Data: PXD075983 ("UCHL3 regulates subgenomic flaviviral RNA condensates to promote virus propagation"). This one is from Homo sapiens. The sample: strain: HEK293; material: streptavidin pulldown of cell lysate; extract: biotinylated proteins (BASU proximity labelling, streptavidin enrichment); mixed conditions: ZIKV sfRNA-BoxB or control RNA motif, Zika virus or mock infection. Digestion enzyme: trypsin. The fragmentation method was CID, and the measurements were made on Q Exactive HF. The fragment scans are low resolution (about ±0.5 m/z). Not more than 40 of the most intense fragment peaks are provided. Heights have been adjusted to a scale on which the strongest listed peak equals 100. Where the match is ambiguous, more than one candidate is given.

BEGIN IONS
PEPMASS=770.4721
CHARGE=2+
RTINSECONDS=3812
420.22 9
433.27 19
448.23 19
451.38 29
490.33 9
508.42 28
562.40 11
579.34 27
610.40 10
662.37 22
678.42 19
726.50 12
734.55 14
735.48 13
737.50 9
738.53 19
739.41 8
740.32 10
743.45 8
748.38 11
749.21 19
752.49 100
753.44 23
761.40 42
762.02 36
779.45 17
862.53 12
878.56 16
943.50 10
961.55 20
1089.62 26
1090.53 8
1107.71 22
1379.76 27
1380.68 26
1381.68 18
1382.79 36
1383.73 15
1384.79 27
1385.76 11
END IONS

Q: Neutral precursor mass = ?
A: 1538.930 Da, the result of (m/z minus 1.00728) times 2.

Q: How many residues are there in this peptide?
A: It has 8 residues.

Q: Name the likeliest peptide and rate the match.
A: (tmtpro)-QTQVTVQK(tmtpro)
ID confidence: very high

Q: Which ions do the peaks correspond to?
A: 451.38 y1, 579.34 y2, 678.42 y3, 779.45 y4, 878.56 y5, 1107.71 y7, 433.27 b1, 662.37 b3, 862.53 b5, 961.55 b6, 1089.62 b7, 562.40 y2-NH3, 743.45 b4-H2O, 943.50 b6-H2O, 1090.53 b7 13C